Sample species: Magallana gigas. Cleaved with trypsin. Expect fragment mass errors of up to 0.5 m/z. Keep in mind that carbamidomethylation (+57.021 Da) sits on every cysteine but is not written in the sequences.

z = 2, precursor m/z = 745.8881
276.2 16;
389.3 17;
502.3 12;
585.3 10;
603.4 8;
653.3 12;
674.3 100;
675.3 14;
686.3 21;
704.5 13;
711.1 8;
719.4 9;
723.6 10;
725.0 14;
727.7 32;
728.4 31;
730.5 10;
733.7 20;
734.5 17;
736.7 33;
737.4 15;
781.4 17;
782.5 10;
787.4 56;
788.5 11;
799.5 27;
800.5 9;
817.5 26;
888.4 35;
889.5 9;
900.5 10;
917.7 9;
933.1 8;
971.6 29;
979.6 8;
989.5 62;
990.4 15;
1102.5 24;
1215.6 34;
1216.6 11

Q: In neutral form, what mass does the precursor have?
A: 1489.762 Da [(m/z − 1.00728) × 2].

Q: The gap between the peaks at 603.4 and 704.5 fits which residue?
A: The separation is 101.1, consistent with threonine (T) at residue mass 101.0.

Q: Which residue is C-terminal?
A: K, lysine.

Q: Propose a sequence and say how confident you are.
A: FQLLTTIPDEGEK [99%]

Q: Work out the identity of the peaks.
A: 674.3 (y6); 989.5 (y9); 787.4 (y7); 888.4 (y8); 1215.6 (y11); 736.7 (prec-H2O^2); 971.6 (y9-H2O); 799.5 (b7-H2O); 817.5 (b7); 1102.5 (y10); 686.3 (b6-H2O); 389.3 (b3); 276.2 (y2 or b2); 990.4 (y9+i); 675.3 (y6+i); 704.5 (b6); 502.3 (b4); 788.5 (y7+i); 1216.6 (y11+i); 585.3 (b5-H2O); 889.5 (y8+i); 603.4 (b5)

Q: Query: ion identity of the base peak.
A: m/z 674.3 = y6; the last 6 residues (PDEGEK), charge 1+.